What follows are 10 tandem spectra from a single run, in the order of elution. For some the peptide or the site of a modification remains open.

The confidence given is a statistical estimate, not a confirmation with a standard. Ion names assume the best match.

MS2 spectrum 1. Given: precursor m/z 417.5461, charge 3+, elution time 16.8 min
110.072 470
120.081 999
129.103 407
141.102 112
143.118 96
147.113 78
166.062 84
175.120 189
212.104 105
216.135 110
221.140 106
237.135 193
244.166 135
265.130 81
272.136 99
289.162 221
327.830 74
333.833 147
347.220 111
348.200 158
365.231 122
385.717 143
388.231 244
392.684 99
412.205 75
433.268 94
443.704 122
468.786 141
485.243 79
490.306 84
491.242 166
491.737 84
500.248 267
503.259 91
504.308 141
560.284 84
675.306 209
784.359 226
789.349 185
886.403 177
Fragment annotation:
- 175.120: y1 +R
- 289.162: y2 +N
- 388.231: y3 +V
- 503.259: y4 +D
- 675.306: y5 +D[Carbamidomethyl]
- 789.349: y6 +N
- 886.403: y7 +P
- 443.704: y7(2+)
- 365.231: b3 +KVH
- 272.136: y2-NH3
- 485.243: y4-H2O
- 347.220: b3-H2O
- 348.200: b3-NH3
- 110.072: immonium H
Possible peptides:
  KVHPND[Carbamidomethyl]DVNR, 55%
  KVHPNDD[Carbamidomethyl]VNR, 20%
The peaks do not settle the modification site.

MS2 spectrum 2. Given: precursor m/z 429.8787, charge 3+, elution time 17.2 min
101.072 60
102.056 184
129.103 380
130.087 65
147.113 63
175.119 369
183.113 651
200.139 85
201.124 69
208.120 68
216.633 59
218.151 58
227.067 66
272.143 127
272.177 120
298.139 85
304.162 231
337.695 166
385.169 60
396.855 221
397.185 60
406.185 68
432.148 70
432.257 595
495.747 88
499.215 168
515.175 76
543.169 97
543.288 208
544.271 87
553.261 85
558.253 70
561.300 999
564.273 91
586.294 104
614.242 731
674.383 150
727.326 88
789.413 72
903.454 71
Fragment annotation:
- 147.113: y1 +K
- 218.151: y2 +A
- 561.300: y6
- 674.383: y7 +L
- 337.695: y7(2+)
- 614.242: b5
- 727.326: b6 +L
- 129.103: y1-H2O
- 130.087: y1-NH3
- 200.139: y2-H2O
- 201.124: y2-NH3
- 208.120: y5-H2O(2+)
- 543.288: y6-H2O
- 544.271: y6-NH3
- 272.143: y6-H2O(2+)
- 101.072: immonium Q
Possible peptides:
  [Carbamyl]-MSNTHLQSAGAK, 40%

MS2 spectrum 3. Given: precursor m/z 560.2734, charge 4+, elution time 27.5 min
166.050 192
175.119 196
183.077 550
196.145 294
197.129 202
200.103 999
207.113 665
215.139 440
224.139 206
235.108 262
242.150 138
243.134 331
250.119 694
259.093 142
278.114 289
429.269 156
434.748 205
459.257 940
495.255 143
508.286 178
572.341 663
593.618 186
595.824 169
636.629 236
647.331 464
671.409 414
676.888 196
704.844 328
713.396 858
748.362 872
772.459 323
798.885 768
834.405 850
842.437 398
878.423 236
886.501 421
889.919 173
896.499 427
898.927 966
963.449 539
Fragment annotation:
- 175.119: y1 +R
- 508.286: y7(2+)
- 647.331: y9(2+) +YD
- 704.844: y10(2+) +D
- 748.362: y11(2+) +S
- 798.885: y12(2+) +T
- 834.405: y13(2+) +A
- 898.927: y14(2+) +E
- 963.449: y15(2+) +E
- 200.103: b2 +AQ
- 713.396: y5-NH3
- 842.437: y6-NH3
- 889.919: y14-H2O(2+)
- 183.077: b2-NH3
- 215.139: internal IE-CO
- 242.150: internal QI
- 243.134: internal IE
- 259.093: internal EE
Possible peptides:
  AQIEEATSDYDREKLQE[Carbamidomethyl]R, 30%
  AQIEEATSDYDRE[Carbamidomethyl]KLQER, 25%
  AQIEEATSDYDREK[Carbamidomethyl]LQER, 10%
The peaks do not settle the modification site.

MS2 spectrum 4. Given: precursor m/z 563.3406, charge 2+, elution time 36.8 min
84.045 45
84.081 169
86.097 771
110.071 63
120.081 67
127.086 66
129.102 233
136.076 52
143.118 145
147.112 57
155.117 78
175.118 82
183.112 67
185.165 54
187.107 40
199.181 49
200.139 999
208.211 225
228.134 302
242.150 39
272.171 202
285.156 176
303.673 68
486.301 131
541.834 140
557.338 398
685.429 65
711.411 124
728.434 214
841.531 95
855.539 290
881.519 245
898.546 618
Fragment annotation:
- 175.118: y1 +R
- 272.171: y2 +P
- 486.301: y4 +TL
- 557.338: y5 +A
- 728.434: y6 +K[Carbamyl]
- 841.531: y7 +L
- 898.546: y8 +G
- 228.134: b2 +NI
- 285.156: b3 +G
- 711.411: y6-NH3
- 881.519: y8-NH3
- 200.139: a2
- 86.097: immonium L/I
Possible peptides:
  NIGLK[Carbamyl]ATLPR, 90%

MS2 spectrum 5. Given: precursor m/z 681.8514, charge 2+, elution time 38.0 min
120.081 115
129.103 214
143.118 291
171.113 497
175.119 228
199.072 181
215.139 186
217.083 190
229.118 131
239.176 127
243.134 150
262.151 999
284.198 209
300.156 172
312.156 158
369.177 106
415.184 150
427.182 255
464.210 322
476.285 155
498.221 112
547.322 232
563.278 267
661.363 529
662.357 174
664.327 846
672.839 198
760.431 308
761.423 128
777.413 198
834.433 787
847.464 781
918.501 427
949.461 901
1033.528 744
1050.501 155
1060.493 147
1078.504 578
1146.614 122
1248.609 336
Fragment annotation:
- 175.119: y1 +R
- 262.151: y2 +S
- 476.285: y4 +TL
- 547.322: y5 +A
- 661.363: y6 +N
- 760.431: y7 +V
- 847.464: y8 +S
- 918.501: y9 +A
- 1033.528: y10 +D
- 1146.614: y11 +I
- 217.083: b2 +ES
- 199.072: b2-H2O
- 312.156: b3-H2O
- 427.182: b4-H2O
- 498.221: b5-H2O
- 672.839: p-H2O(2+)
- 215.139: internal TL
- 229.118: internal ID
- 300.156: internal IDA
Possible peptides:
  ESIDASVNATLSR, 85%

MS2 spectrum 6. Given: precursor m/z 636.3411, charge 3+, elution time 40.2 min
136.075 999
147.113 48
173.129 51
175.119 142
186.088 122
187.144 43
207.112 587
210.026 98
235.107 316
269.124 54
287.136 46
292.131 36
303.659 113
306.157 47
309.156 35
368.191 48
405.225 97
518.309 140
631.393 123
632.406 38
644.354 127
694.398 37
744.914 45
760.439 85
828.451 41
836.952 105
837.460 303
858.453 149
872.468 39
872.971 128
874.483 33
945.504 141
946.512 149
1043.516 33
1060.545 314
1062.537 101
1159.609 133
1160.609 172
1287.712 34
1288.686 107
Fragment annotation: nothing assigned
Possible peptides: not identified

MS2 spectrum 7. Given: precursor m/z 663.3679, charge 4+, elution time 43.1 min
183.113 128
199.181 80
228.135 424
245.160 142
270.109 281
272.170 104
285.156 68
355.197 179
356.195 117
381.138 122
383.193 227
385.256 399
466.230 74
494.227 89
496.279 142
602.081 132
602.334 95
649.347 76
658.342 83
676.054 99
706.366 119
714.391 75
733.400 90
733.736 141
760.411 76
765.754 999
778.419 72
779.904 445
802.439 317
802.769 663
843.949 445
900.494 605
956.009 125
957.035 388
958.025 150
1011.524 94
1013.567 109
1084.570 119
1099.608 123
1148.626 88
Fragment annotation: nothing assigned
Possible peptides: no confident match

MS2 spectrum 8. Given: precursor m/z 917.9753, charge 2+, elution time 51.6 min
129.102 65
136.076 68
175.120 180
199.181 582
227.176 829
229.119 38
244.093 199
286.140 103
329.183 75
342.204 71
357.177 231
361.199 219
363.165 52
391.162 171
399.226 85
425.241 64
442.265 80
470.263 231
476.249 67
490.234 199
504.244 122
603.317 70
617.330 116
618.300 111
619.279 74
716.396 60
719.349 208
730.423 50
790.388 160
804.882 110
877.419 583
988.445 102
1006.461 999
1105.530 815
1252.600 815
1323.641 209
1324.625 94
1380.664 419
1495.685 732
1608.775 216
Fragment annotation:
- 175.120: y1 +R
- 361.199: y2 +W
- 618.300: y4 +NE[Methyl]
- 719.349: y5 +T
- 790.388: y6 +A
- 877.419: y7 +S
- 1006.461: y8 +E
- 1105.530: y9 +V
- 1252.600: y10 +F
- 1323.641: y11 +A
- 1380.664: y12 +G
- 1495.685: y13 +D
- 1608.775: y14 +I
- 804.882: y14(2+)
- 227.176: b2 +LL
- 730.423: b7
- 988.445: y8-H2O
- 199.181: a2
- 229.119: internal ID
- 244.093: internal DGA
- 286.140: internal IDG
- 342.204: internal LID
- 357.177: internal IDGA
- 391.162: internal DGAF
- 399.226: internal LIDG
Possible peptides:
  LLIDGAFVESATNE[Methyl]WR, 85%

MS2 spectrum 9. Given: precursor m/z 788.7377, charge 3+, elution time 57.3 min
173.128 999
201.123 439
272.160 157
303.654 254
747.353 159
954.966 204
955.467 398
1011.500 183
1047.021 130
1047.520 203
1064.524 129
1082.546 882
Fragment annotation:
- 954.966: y16(2+)
- 1011.500: y17(2+) +I
- 1047.021: y18(2+) +A
- 1082.546: y19(2+) +A
- 201.123: b2 +TV
- 272.160: b3 +A
- 173.128: a2
- 955.467: y16(2+)+i
- 1047.520: y18(2+)+i
Possible peptides:
  TVAAINALETQIEQLTDDQLR plus a sodium ion in place of a proton (+21.982 Da), site not determined, 40%

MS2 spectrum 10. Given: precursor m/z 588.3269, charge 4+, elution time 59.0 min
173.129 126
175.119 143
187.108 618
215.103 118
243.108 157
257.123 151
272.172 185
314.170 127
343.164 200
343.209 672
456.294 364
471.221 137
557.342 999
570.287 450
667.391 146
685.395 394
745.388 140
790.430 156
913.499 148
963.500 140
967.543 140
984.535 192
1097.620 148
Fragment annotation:
- 175.119: y1 +R
- 272.172: y2 +P
- 343.209: y3 +A
- 456.294: y4 +L
- 557.342: y5 +T
- 685.395: y6 +Q
- 215.103: b2 +DV
- 343.164: b3 +Q
- 471.221: b4 +Q
- 570.287: b5 +V
- 667.391: y6-H2O
- 187.108: a2
- 243.108: internal GGQ
- 257.123: internal QQ
- 314.170: internal IAE
Possible peptides:
  DVQQVGGQLSQIIAEVQTLAPR, 99%

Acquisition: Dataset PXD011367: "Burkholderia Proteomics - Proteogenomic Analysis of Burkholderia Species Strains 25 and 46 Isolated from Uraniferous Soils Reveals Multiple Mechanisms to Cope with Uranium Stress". Taxon: Burkholderia sp. H5.7(2011). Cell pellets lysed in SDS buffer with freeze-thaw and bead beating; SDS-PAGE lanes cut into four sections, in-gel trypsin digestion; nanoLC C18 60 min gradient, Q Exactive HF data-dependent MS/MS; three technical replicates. Sample conditions: strain: SRS-46; genome: SAMN08567954; material: cells; treatment: untreated (no uranium); dose: 0 µM uranium; time: 1 day; medium: 4 M medium with 0.04% yeast extract. Cleavage enzyme: trypsin.